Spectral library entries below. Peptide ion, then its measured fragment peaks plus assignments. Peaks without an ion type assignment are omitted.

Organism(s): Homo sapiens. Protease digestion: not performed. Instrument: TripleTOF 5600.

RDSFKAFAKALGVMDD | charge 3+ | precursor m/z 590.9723
120.080  0.41 (Imm-F)
231.065  0.40 (y2-H2O+)
249.078  0.44 (y2+)
478.245  0.54 (a4+)
506.238  0.53 (b4+)
617.306  0.43 (b5-NH3+)
618.344  0.26 (b11++)
634.335  0.52 (b5+)
696.396  1.00 (b13++)
705.366  0.69 (b6+)
761.926  0.39 (b14++)
852.446  0.27 (b7+)
1051.576  0.50 (b9+)
1122.610  0.26 (b10+)
1292.724  0.36 (b12+)
1373.787  0.41 (b13-H2O+)
1637.825  0.29 (b15+)
Confidence in the match: 0.99

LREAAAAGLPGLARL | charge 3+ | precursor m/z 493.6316
271.177  0.04 (y2-NH3+)
313.704  0.14 (y6++)
359.237  0.05 (y3+)
399.245  0.04 (b3+)
427.250  0.10 (b9++)
472.329  0.03 (y4+)
513.315  0.21 (a5+)
524.272  0.03 (b5-NH3+)
529.342  0.40 (y5+)
541.300  0.05 (b5+)
584.343  0.04 (a6+)
612.339  0.07 (b6+)
626.403  1.00 (y6+)
683.376  0.06 (b7+)
683.394  0.04 (y14++)
740.405  0.71 (b8+)
796.508  0.05 (y8+)
825.499  0.14 (a9+)
853.487  0.18 (b9+)
Confidence in the match: 0.99

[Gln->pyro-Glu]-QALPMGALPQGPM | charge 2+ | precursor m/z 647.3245
155.076  0.18 (a2+)
247.110  0.76 (y2+)
283.134  0.45 (int PQG)
304.135  0.52 (y3+)
357.155  0.32 (int PMGA)
393.207  0.41 (b4+)
470.241  0.35 (int PMGAL)
524.255  0.21 (b5+)
529.247  1.00 (y5+)
581.269  0.74 (b6+)
642.326  0.30 (y6+)
652.307  0.23 (b7+)
Confidence in the match: 0.99